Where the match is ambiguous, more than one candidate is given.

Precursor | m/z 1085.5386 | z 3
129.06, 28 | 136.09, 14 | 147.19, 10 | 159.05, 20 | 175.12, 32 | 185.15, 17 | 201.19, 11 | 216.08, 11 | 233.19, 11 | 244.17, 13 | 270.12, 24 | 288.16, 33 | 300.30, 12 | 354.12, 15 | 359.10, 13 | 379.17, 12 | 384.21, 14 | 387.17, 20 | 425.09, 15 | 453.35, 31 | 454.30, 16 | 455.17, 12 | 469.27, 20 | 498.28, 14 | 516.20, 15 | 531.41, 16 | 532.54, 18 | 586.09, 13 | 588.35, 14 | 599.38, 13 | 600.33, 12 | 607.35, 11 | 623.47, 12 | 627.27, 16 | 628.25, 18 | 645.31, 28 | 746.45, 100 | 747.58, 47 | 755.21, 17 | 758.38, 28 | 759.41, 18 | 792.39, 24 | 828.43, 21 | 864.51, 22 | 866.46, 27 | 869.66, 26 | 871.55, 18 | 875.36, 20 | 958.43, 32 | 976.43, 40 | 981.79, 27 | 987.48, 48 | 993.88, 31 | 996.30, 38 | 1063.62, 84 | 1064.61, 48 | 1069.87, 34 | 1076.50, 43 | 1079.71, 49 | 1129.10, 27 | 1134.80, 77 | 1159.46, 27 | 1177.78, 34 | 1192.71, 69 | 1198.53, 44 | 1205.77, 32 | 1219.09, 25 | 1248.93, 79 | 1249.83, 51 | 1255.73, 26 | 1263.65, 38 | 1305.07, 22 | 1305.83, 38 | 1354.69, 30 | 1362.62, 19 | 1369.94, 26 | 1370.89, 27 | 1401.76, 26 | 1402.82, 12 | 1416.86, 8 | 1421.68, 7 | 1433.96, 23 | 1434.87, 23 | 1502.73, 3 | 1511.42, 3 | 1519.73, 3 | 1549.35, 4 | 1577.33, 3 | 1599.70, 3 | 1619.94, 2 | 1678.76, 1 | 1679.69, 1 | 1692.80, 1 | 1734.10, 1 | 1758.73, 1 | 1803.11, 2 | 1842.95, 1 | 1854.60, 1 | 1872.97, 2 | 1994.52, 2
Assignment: ASEVEEILDGN[Deamidated]DEKYKAVSISTEPPTYLR - 60% or another sequence or form - 40%
Measured neutral mass: 3253.594 Da
Peak labels: y1 (175.12); y6 (746.45); y7 (875.36); y8 (976.43); y9 (1063.62); y9++ (532.54); y11 (1263.65); y12 (1362.62); y20++ (1134.80); y21++ (1192.71); y22++ (1248.93); y23++ (1305.83); y25++ (1434.87); b2 (159.05); b4 (387.17); b5 (516.20); b6 (645.31); b7 (758.38); b8 (871.55); b18++ (996.30); b24+++ (869.66); y13-NH3 (1416.86); b5-H2O (498.28); b6-H2O (627.27); b18-H2O++ (987.48); a14 (1502.73); b3-H2O or y2-H2O (270.12); y2 or b3 (288.16); a9 or y8-H2O (958.43); parent-H2O+++ (1079.71); immonium Y (136.09); y6 M+1 (747.58); y9 M+1 (1064.61)

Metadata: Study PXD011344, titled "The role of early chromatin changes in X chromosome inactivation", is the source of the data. In terms of species, the sample is from Mus musculus. Sample conditions: strain: TX1072 female embryonic stem cell line or derived clone; material: embryonic stem cell nuclear extract; extract: anti-FLAG immunoprecipitation, on-bead digest. Enzyme: trypsin. The instrument was Orbitrap Fusion, and the fragmentation method was HCD. The fragment scans are low resolution (about ±0.5 m/z).